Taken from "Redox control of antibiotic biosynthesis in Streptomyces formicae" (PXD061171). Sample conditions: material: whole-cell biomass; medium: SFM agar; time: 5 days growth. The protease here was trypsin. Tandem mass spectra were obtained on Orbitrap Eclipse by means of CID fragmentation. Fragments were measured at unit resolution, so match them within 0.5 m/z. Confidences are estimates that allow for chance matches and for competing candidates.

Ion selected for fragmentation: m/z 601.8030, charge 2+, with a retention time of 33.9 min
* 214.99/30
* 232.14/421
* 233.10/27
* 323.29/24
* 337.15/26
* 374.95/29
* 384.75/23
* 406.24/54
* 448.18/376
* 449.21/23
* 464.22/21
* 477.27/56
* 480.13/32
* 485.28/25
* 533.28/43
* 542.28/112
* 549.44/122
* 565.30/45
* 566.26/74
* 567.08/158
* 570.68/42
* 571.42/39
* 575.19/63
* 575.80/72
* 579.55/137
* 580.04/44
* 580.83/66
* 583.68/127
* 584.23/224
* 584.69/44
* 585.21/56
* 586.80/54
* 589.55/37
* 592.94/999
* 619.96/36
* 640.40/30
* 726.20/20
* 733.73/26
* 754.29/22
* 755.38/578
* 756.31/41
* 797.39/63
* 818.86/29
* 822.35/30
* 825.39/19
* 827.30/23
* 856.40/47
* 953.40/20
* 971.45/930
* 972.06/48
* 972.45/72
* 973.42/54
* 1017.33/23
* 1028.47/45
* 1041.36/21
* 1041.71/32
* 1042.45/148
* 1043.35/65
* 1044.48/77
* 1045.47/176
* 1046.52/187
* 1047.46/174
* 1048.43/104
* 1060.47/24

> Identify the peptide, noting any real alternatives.
[TMTpro]-TAYDTDGR
Probability correct: 99%

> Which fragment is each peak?
232.14 = y2; 406.24 = b1; 448.18 = y4; 477.27 = b2; 592.94 = precursor-H2O 2+; 640.40 = b3; 726.20 = y6; 755.38 = b4; 756.31 = b4 13C; 797.39 = y7; 856.40 = b5; 953.40 = b6-H2O; 971.45 = b6; 1028.47 = b7

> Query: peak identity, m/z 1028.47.
m/z 1028.47 is assigned as b7, that is, the first 7 residues (TAYDTDG), charge 1+.

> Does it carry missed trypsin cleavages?
No missed sites.